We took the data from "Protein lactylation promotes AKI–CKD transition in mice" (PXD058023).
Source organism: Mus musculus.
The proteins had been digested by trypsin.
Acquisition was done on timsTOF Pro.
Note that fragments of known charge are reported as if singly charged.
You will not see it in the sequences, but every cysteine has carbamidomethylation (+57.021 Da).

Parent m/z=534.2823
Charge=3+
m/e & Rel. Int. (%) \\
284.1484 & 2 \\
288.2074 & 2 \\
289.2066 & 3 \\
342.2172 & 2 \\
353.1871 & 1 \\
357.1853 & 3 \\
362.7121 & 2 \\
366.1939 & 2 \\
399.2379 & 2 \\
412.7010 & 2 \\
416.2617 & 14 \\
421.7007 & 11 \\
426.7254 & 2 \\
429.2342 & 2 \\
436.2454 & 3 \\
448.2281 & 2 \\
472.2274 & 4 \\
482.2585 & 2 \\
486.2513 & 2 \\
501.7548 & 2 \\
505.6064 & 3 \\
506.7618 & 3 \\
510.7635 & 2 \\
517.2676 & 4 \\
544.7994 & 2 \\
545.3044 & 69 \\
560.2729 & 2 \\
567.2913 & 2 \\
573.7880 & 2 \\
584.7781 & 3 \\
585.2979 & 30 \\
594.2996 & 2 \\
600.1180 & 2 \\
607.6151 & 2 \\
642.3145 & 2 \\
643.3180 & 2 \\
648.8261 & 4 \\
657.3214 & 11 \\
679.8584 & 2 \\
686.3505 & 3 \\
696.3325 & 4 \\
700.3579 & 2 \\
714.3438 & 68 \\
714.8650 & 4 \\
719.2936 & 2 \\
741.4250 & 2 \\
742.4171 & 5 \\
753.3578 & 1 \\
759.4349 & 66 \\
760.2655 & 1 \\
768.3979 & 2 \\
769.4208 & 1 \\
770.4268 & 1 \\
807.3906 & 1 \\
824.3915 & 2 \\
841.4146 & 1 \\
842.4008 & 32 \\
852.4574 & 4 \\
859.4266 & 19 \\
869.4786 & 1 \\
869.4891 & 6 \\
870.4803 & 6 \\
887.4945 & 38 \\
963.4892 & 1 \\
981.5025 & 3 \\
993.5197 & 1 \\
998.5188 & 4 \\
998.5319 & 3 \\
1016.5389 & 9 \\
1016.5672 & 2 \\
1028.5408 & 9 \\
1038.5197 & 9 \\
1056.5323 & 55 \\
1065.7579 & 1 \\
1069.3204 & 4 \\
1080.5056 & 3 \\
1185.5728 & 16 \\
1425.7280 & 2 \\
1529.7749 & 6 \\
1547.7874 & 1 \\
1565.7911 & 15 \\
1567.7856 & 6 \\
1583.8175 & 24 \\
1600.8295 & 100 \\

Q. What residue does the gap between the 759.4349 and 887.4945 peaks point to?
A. The peaks are 128.0596 apart, matching glutamine (Q) with residue mass 128.0586.

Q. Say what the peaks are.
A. 416.2617 is y3, 545.3044 is y4, 759.4349 is y5, 887.4945 is y6, 1016.5389 is y7, 585.2979 is b5, 714.3438 is b6, 842.4008 is b7, 421.7007 is b7²⁺, 1056.5323 is b8, 1185.5728 is b9, 657.3214 is b10²⁺, 399.2379 is y3-NH3, 741.4250 is y5-H2O, 742.4171 is y5-NH3, 869.4891 is y6-H2O, 998.5319 is y7-H2O, 567.2913 is b5-H2O, 284.1484 is b5-H2O²⁺, 696.3325 is b6-H2O, 824.3915 is b7-H2O, 412.7010 is b7-H2O²⁺, 1038.5197 is b8-H2O, 584.7781 is b9-NH3²⁺, 686.3505 is a6, 1028.5408 is a8, 1600.8295 is precursor

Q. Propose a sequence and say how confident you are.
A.
1) LRDEAEQK(hib)EQLR (prob. 0.90)